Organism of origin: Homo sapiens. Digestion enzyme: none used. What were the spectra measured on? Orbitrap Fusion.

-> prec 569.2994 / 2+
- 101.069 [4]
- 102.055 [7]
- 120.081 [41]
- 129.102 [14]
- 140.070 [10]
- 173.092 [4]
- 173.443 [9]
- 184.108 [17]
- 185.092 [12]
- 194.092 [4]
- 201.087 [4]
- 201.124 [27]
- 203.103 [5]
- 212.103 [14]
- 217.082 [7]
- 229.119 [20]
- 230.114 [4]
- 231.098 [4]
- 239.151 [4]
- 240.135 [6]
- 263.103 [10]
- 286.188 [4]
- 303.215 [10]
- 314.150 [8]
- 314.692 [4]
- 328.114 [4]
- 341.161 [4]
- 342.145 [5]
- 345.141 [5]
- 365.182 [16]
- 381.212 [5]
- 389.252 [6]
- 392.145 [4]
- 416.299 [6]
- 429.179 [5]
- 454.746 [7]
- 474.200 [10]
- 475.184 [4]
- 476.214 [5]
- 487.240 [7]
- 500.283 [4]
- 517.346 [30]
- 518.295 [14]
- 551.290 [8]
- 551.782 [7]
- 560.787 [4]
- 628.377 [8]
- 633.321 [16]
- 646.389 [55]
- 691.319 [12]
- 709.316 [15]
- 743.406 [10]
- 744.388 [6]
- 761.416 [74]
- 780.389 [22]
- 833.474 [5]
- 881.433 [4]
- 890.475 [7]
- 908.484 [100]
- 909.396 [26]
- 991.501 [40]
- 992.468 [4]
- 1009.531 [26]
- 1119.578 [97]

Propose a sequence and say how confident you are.
QTFDETIRK 0.99

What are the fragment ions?
- 908.484: y7
- 761.416: y6
- 646.389: y5
- 120.081: immonium F
- 517.346: y4
- 1009.531: y8
- 212.103: b2-18
- 129.102: y1-18
- 263.103: int. FD
- 743.406: y6-18
- 474.200: b4-18
- 303.215: y2
- 628.377: y5-18
- 454.746: y7^2
- 487.240: b8-18^2
- 890.475: y7-18
- 102.055: immonium E
- 744.388: y6-17
- 416.299: y3
- 203.103: int. ET-28
- 381.212: y6^2
- 101.069: a1
- 475.184: b4-17
- 286.188: y2-17
- 231.098: int. ET
- 560.787: precursor-17^2
- 392.145: int. FDE
- 500.283: int. ETIR
- 230.114: b2
- 314.692: y5-18^2

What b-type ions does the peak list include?
b2.

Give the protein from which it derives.
Roquin-1 (RC3H1, Q5TC82), residues 19 to 27.

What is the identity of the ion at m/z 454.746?
At m/z 454.746 the ion is y7^2, which denotes the last 7 residues (FDETIRK), charge 2+.

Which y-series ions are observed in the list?
y2, y3, y4, y5, y6, y7 and y8.